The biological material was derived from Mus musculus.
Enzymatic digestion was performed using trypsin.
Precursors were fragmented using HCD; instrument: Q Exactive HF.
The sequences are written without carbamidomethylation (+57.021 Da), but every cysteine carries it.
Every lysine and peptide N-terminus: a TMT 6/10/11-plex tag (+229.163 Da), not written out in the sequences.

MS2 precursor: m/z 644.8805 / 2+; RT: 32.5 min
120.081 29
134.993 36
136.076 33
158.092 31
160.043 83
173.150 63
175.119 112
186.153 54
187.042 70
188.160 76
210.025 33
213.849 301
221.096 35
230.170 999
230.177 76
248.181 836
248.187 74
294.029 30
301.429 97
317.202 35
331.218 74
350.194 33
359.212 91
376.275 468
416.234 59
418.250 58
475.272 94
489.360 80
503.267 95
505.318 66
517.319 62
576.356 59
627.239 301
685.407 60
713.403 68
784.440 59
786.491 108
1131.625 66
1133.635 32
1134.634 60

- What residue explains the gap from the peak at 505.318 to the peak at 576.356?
  The residue matching the gap of 71.038 is alanine (A), residue mass 71.037.

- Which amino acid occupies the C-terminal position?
  Lysine (K).

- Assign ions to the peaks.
  376.275 (y1+), 505.318 (y2+), 576.356 (y3+), 786.491 (y5+), 359.212 (b1+), 416.234 (b2+), 503.267 (b3+), 713.403 (b5+), 784.440 (b6+), 331.218 (a1+), 475.272 (a3+), 685.407 (a5+), 230.170 (whole tag)

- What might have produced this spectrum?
  EGSPLAEK, 99%

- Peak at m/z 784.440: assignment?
  The identity of the m/z 784.440 peak is b6+: the first 6 residues (EGSPLA), charge 1+.

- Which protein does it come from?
  Polyglutamylase complex subunit TTLL1 (Ttll1, Q91V51), residues 91 to 98.